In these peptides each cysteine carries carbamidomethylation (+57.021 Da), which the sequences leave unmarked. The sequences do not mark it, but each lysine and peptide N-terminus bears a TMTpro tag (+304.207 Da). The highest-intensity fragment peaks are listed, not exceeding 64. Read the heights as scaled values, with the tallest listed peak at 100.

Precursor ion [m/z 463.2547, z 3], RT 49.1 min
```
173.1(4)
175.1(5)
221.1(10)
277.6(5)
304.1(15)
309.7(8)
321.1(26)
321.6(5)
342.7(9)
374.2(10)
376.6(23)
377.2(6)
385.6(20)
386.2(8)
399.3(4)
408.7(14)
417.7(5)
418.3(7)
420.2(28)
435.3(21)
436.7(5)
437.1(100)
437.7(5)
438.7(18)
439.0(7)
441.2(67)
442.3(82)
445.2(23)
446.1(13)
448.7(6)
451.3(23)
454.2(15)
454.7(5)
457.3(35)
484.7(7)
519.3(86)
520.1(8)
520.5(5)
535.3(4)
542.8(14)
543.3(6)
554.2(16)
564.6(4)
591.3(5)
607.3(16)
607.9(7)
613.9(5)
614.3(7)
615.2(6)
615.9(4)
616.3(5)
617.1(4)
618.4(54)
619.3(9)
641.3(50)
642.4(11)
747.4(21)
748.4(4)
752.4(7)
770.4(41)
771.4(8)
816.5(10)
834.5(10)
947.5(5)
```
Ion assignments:
m/z 175.1: y1+ +R
m/z 304.1: y2+ +E
m/z 441.2: y3+ +H
m/z 221.1: y3++
m/z 554.2: y4+ +L
m/z 277.6: y4++
m/z 641.3: y5+ +S
m/z 321.1: y5++
m/z 770.4: y6+ +E
m/z 385.6: y6++
m/z 435.3: y7++ +V
m/z 484.7: y8++ +V
m/z 420.2: b1+ +D
m/z 519.3: b2+ +V
m/z 618.4: b3+ +V
m/z 309.7: b3++
m/z 747.4: b4+ +E
m/z 374.2: b4++
m/z 834.5: b5+ +S
m/z 417.7: b5++
m/z 947.5: b6+ +L
m/z 542.8: b7++ +H
m/z 607.3: b8++ +E
m/z 816.5: b5-H2O+
m/z 408.7: b5-H2O++
m/z 457.3: prec-H2O+++
m/z 619.3: b3+ M+1
m/z 642.4: y5+ M+1
m/z 748.4: b4+ M+1
m/z 771.4: y6+ M+1
Proposed sequence: DVVESLHER [0.99]
Molecular formula: C53[13C]7H99N15[15N]2O20; Mass error: -0.4 ppm; Share of listed intensity explained: 59%; Backbone bonds with an ion: 8 of 8; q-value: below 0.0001; Source protein: histidine kinase (KY5_0643c, A0A291Q1P7); Position in protein: 202-210; Observed mass: 1386.742 Da; Stretches of unproven order: none

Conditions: The specimen is from Streptomyces formicae. Sample conditions: material: whole-cell biomass; medium: SFM agar; time: 5 days growth. Proteins were digested with trypsin. Instrument used: Orbitrap Eclipse. Fragmentation used: CID. Low-resolution MS/MS; allow 0.5 m/z on fragment masses.